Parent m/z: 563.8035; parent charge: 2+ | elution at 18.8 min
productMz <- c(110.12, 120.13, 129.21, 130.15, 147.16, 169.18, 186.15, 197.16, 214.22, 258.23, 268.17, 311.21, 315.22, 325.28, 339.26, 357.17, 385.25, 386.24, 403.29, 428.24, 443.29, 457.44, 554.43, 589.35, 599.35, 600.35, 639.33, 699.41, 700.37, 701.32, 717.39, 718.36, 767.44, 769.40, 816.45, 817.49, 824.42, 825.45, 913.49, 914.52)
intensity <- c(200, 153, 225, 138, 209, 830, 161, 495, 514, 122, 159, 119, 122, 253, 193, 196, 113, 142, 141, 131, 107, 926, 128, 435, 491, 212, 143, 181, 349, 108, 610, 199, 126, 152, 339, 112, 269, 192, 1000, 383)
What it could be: {"VNPVQWQQK": "confident"}
PTMs: none; Chemical formula: C51H79N15O14; Monoisotopic mass: 1125.5931 Da; Intensity explained: 60%; Cleavages seen: 6 of 8; Order not shown by the fragments: V1-N2
What each peak is: 147.16 y_1 +K; 403.29 y_3 +QQ; 589.35 y_4 +W; 717.39 y_5 +Q; 816.45 y_6 +V; 913.49 y_7 +P; 457.44 y_7 2+; 214.22 b_2 +VN; 311.21 b_3 +P; 258.23 y_2-NH3; 385.25 y_3-H2O; 386.24 y_3-NH3; 699.41 y_5-H2O; 700.37 y_5-NH3; 197.16 b_2-NH3; 186.15 a_2; 701.32 y_5-NH3 isotope; 718.36 y_5 isotope; 817.49 y_6 isotope; 914.52 y_7 isotope

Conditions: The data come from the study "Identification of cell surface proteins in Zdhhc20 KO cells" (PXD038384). The specimen is from Mus musculus. The sample: material: pancreatic cancer cells; genotype: wild type (parental); extract: cell surface biotinylation enrichment. Digest: trypsin. The measurements used Orbitrap Fusion Lumos as the mass spectrometer and HCD for fragmentation. The fragment scans are low resolution (about ±0.5 m/z).